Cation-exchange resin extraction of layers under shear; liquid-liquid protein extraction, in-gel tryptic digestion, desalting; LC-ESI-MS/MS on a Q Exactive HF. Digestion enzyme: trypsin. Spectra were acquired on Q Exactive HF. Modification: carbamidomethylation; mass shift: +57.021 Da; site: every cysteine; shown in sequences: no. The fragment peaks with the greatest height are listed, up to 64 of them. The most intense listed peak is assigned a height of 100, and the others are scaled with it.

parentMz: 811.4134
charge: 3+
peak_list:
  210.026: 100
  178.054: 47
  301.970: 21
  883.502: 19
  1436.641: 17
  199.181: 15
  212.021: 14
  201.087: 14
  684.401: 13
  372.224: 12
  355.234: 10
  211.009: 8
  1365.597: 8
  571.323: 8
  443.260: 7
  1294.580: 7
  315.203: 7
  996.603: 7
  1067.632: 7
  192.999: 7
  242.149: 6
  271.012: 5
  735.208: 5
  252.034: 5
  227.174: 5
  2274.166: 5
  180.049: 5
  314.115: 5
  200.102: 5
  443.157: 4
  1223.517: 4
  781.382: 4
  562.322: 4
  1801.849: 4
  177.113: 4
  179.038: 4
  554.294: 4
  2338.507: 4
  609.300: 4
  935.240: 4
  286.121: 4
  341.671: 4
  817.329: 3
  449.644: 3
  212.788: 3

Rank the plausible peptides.
[Gln->pyro-Glu]-QMAESGVTLHADAAALAQLQAGPAK
Confidence in the match: firm, 99%
Competing matches: nothing close

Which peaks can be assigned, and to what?
286.121 → a3
314.115 → b3
315.203 → y3
372.224 → y4
443.157 → b4
443.260 → y5
554.294 → y6-NH3
571.323 → y6
684.401 → y7
883.502 → y9
996.603 → y10
1067.632 → y11
1223.517 → b12
1294.580 → b13
1365.597 → b14
1436.641 → b15

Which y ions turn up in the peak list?
y3, y4, y5, y6, y7, y9, y10 and y11.

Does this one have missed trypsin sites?
None were missed.

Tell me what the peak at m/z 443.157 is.
The ion b4 accounts for m/z 443.157: the first 4 residues (QMAE), charge 1+.